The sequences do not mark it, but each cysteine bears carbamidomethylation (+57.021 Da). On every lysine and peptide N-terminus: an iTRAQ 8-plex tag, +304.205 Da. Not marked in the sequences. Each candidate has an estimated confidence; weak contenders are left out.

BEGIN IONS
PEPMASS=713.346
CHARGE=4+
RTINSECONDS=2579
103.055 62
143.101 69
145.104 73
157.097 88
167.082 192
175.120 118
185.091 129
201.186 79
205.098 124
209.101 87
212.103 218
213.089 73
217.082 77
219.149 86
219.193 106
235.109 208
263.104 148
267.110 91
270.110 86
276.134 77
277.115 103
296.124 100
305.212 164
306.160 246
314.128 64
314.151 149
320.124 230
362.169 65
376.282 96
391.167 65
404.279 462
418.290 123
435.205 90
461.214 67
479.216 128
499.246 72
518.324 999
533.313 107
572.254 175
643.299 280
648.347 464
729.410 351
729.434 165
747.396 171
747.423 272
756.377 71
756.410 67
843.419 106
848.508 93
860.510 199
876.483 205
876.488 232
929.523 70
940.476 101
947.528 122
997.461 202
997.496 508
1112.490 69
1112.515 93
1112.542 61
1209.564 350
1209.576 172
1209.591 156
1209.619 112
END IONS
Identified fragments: 175.120 = y1 +R, 306.160 = y2 +M, 435.205 = y3 +E, 572.254 = y4 +H, 643.299 = y5 +A, 756.377 = y6 +L, 843.419 = y7 +S, 940.476 = y8 +P, 997.496 = y9 +G, 499.246 = y9(2+), 1112.515 = y10 +D, 1209.564 = y11 +P, 404.279 = b1 +V, 518.324 = b2 +N, 729.410 = b4 +PN, 876.488 = b5 +F, 209.101 = y3-H2O(2+), 376.282 = a1, 157.097 = int PS-CO, 167.082 = int PS-H2O, 185.091 = int PS, 205.098 = int FG, 212.103 = int NP, 213.089 = int PD, 235.109 = int DF-CO, 263.104 = int DF, 267.110 = int HE, 270.110 = int PDG, 276.134 = int FGA, 320.124 = int DFG, 362.169 = int FVD, 305.212 = cleaved tag
Call: VNPNFFVDFGAEPDGPSLAHEMR
Match confidence: 99%
Other contenders: nothing close
Cleavages seen: 15 of 22
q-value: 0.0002
Precursor neutral mass: 2849.355 Da

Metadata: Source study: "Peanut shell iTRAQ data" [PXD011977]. Derived from Arachis hypogaea. Sample details: run type: fraction series; material: shell; extract: high-pH reversed-phase peptide fraction; itraq channels: mixed treatment conditions. Peptides were generated by digestion with trypsin. Which instrument? TripleTOF 5600.